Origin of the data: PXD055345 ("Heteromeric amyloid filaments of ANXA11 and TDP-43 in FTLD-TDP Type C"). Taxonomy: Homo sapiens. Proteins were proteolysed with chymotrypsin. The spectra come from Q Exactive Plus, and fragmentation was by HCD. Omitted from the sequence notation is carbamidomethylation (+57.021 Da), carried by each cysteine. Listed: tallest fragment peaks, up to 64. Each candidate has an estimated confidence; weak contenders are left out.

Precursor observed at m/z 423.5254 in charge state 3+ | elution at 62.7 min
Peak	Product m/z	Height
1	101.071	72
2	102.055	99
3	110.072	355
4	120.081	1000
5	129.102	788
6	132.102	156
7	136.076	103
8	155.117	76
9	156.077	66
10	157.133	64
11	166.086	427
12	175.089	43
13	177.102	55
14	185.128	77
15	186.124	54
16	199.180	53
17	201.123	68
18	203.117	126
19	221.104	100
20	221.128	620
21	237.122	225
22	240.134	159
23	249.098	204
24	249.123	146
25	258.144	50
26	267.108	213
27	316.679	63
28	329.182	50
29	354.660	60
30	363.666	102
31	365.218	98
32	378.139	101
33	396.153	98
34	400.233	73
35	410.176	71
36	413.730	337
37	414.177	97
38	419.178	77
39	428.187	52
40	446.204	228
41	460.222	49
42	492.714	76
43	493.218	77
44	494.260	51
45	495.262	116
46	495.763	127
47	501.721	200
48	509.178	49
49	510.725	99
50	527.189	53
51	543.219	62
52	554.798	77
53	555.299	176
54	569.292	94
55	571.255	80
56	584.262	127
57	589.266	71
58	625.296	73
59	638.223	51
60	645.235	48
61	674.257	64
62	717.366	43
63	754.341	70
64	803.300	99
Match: TFEHEMEKAF (confidence 99%)
Molecular formula: C57H81N13O18S
Calculated monoisotopic mass: 1267.5543 Da
Precursor mass error: +0.0 ppm
Intensity explained: 55%
Bond coverage: 9 of 9
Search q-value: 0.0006
From protein: E3 ubiquitin-protein ligase makorin-2 (MKRN2, Q9H000)
Position in protein: 219-228
Protein's organism: Homo sapiens
Observed mass: 1267.554 Da
Fragment matches: y1 (166.086); y2 (237.122); y3 (365.218); y4 (494.260); y5 (625.296); y6 (754.341); y7^2 (446.204); y8^2 (510.725); y9^2 (584.262); b2 (249.123); y8-H2O^2 (501.721); a2 (221.128); EK-H2O internal (240.134); EH-H2O internal (249.098); EK internal (258.144); EH internal (267.108); EKA internal (329.182); EHE-H2O internal (378.139); EHE internal (396.153); FEH internal (414.177); MEKA internal (460.222); EHEM internal (527.189); FEHE internal (543.219); immonium E (102.055); immonium H (110.072); immonium F (120.081)